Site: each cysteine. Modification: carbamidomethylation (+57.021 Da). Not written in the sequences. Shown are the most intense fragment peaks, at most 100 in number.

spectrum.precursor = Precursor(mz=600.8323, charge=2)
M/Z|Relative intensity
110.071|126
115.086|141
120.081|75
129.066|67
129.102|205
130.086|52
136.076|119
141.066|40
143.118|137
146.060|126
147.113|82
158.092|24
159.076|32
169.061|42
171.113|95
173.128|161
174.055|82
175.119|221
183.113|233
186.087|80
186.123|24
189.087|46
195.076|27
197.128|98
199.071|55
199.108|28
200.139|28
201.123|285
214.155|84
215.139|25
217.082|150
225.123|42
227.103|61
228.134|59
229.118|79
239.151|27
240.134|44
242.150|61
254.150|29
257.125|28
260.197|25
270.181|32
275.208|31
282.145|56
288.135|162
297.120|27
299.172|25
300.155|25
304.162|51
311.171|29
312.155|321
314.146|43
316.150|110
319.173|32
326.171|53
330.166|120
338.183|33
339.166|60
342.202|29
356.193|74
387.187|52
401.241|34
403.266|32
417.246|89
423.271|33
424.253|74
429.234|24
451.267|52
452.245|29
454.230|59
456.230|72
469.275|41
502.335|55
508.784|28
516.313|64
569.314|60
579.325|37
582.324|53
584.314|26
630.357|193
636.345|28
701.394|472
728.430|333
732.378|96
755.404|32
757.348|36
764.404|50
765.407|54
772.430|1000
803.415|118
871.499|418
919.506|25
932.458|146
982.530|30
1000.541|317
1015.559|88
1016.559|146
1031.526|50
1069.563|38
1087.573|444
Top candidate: ISEVAANVIER
Estimated confidence: almost certain, 99%
Modified residues: none
Molecular formula: C51H89N15O18
Explained intensity: 58%
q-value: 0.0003
Ion assignments: {"y7": 772.430, "y6": 701.394, "y10": 1087.573, "y8": 871.499, "b3-H2O": 312.155, "y9": 1000.541, "b2": 201.123, "b2-H2O": 183.113, "y1": 175.119, "y5": 630.357, "a2": 173.128, "int. SE": 217.082, "int. VA-CO": 143.118, "b3": 330.166, "int. SEV": 316.150, "int. VA": 171.113, "y3": 417.246, "int. AN": 186.087, "int. EV": 229.118, "int. VAAN": 356.193, "y4": 516.313, "int. VAA": 242.150, "int. EVA-H2O": 282.145, "int. SE-H2O": 199.071, "int. SEVA": 387.187, "y2": 304.162, "int. SE-CO": 189.087, "y10-H2O": 1069.563, "a4": 401.241, "y7-NH3": 755.404, "y9-H2O": 982.530, "int. VIE": 342.202, "int. AAN": 257.125, "int. EVA": 300.155, "b4": 429.234, "y1-NH3": 158.092}

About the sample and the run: Enzymatic digestion was performed using trypsin. Fragmentation by HCD; spectra measured on Orbitrap Exploris 480.